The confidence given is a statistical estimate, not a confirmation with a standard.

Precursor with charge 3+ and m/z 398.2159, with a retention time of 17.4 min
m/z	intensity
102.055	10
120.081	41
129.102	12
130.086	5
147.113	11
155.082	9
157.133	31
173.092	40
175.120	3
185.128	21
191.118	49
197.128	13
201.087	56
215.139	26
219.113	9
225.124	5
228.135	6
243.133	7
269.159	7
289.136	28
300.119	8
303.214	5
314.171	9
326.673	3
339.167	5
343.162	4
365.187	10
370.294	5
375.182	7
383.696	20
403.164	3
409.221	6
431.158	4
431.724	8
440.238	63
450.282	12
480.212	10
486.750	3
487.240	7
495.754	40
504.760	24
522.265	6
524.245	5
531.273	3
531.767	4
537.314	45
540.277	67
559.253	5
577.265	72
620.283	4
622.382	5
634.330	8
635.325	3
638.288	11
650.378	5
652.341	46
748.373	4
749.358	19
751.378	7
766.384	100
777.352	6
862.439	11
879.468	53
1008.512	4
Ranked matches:
* IAELNDSFRK	confident
Chemical formula: C52H85N15O17; Calculated monoisotopic mass: 1191.6248 Da; Precursor mass error: +0.9 ppm; Bond coverage: 9 of 9; Protein match: Biosynthetic arginine decarboxylase (speA, B2UM33); Position in protein: 86-95; Taxon: Akkermansia muciniphila
Explained peaks:
102.055  imm E
120.081  imm F
129.102  y1-H2O
130.086  y1-NH3
147.113  y1
157.133  a2
173.092  int. AE-CO
185.128  b2
201.087  int. AE
215.139  int. EL-CO
225.124  int. EL-H2O
228.135  int. LN
243.133  int. EL
269.159  y4²⁺
303.214  y2
314.171  b3
326.673  y5²⁺
343.162  int. LND
375.182  y6-NH3²⁺
383.696  y6²⁺
431.724  y7-NH3²⁺
440.238  y7²⁺
450.282  y3
495.754  y8-H2O²⁺
504.760  y8²⁺
531.273  y9-H2O²⁺
531.767  y9-NH3²⁺
537.314  y4
540.277  y9²⁺
634.330  y5-H2O
652.341  y5
748.373  y6-H2O
749.358  y6-NH3
766.384  y6
862.439  y7-NH3
879.468  y7
1008.512  y8

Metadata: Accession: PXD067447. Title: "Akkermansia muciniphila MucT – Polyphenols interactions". Source species: Akkermansia muciniphila ATCC BAA-835. Sample details: strain: MucT (ATCC BAA-835); material: cells; medium: basal medium; treatment: vehicle control; time: 12 h. Digestion was done with trypsin. MS/MS on Orbitrap Exploris 480, fragmentation by HCD.